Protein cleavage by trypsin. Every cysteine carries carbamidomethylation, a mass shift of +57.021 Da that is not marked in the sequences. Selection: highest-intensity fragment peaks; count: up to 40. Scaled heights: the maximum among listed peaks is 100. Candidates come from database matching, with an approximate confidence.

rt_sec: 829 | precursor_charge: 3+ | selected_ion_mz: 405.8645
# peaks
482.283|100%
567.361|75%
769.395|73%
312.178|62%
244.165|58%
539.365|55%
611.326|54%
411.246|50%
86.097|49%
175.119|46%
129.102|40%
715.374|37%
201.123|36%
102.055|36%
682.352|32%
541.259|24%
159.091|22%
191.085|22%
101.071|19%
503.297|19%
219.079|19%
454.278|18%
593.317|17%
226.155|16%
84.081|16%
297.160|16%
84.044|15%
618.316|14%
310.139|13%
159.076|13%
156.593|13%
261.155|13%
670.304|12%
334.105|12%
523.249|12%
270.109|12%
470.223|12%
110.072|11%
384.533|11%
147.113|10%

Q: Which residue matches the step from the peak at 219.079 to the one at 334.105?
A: The spacing of 115.026 matches aspartate (D), whose residue mass is 115.027.

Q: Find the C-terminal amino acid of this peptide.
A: The residue is arginine (R).

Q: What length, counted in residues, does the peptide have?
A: 11 residues in total.

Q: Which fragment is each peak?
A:
m/z 84.044: imm(E-H2O)
m/z 86.097: imm(L/I)
m/z 102.055: imm(E)
m/z 110.072: imm(H)
m/z 156.593: y2++
m/z 159.076: int. SA
m/z 175.119: y1
m/z 191.085: a2
m/z 201.123: int. IS
m/z 219.079: b2
m/z 270.109: b3-CH4SO
m/z 297.160: y5-H2O++
m/z 312.178: y2
m/z 334.105: b3
m/z 384.533: prec-CH4SO+++
m/z 411.246: y3
m/z 470.223: b5-CH4SO
m/z 482.283: y4
m/z 541.259: b6-CH4SO
m/z 593.317: y5-H2O
m/z 611.326: y5
m/z 670.304: b7-CH4SO
m/z 769.395: y7

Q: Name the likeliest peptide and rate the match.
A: M(ox)ADISAEAVHR
Confidence: secure

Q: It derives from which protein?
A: Uncharacterized protein (SMACR_05988, A0A8S8ZXA1), residues 36 to 46.